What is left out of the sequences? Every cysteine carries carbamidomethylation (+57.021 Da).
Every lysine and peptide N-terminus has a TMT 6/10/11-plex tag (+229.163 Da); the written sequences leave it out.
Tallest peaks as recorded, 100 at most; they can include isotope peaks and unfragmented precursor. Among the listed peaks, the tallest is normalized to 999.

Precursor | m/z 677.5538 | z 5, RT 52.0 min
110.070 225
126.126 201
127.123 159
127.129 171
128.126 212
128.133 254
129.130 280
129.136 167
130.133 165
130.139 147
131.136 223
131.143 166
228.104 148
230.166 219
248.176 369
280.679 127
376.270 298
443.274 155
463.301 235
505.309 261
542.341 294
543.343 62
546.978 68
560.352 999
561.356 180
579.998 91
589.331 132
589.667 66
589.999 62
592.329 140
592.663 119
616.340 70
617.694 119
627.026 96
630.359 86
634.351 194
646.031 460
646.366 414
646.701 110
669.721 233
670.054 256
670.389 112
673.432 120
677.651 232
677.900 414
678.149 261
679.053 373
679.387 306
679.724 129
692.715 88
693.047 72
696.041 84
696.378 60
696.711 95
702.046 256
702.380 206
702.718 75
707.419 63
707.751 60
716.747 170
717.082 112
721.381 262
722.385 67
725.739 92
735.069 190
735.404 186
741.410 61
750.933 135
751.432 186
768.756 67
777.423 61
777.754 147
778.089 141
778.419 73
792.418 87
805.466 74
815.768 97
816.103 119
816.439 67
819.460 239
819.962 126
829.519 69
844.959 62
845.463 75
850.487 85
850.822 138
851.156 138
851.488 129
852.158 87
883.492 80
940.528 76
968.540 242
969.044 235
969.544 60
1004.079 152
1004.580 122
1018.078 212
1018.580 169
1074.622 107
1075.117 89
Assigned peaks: y1 +K at 376.270, y2 +E at 505.309, y3 +E at 634.351, y4 +S at 721.381, y5 +A at 792.418, b3 +AAA at 443.274, b4 +V at 542.341, b10++ at 750.933, b11++ +H at 819.460, b12+++ +H at 592.329, b15+++ +LSE at 702.046, b16+++ +V at 735.069, b17+++ +Q at 777.754, b18+++ +N at 815.768, y3-H2O at 616.340, imm H at 110.070, cleaved tag at 230.166, reporter ion at 126.126, reporter ion at 127.123, reporter ion at 127.129, reporter ion at 128.126, reporter ion at 128.133, reporter ion at 129.130, reporter ion at 129.136, reporter ion at 130.133, reporter ion at 130.139, reporter ion at 131.136, reporter ion at 131.143, b4 iso1 at 543.343, b12+++ iso1 at 592.663, b15+++ iso1 at 702.380, b15+++ iso2 at 702.718, y4 iso1 at 722.385, b16+++ iso1 at 735.404, b10++ iso1 at 751.432, b17+++ iso1 at 778.089, b17+++ iso2 at 778.419, b18+++ iso1 at 816.103, b18+++ iso2 at 816.439, b11++ iso1 at 819.962
Top candidate: AAAVPVEFKEHHLSEVQNM[+15.9949]ASEEK
Match confidence: 0.99
Formula: C140[13C]12H242N35[15N]3O46S; Precursor mass error: -14.0 ppm; Share of listed intensity explained: 41%; Backbone bonds with an ion: 14 of 23; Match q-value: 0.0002; Protein match: Isocitrate dehydrogenase [NAD] subunit, mitochondrial (Idh3b, Q91VA7); Taxon: Mus musculus; Neutral mass: 3382.733 Da; Residues whose order the peaks leave open: A1-A3, P5-E10, L13-E15

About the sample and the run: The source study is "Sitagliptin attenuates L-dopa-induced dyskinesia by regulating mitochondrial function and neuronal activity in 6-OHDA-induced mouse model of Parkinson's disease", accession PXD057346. The sample derives from Mus musculus. Recorded for this sample: run type: fraction series; material: striatum; mixed conditions: vehicle + L-dopa and sitagliptin + L-dopa; fraction: fraction 05. The enzyme used for digestion was trypsin. The fragmentation method was HCD, and the measurements were made on Orbitrap Exploris 240.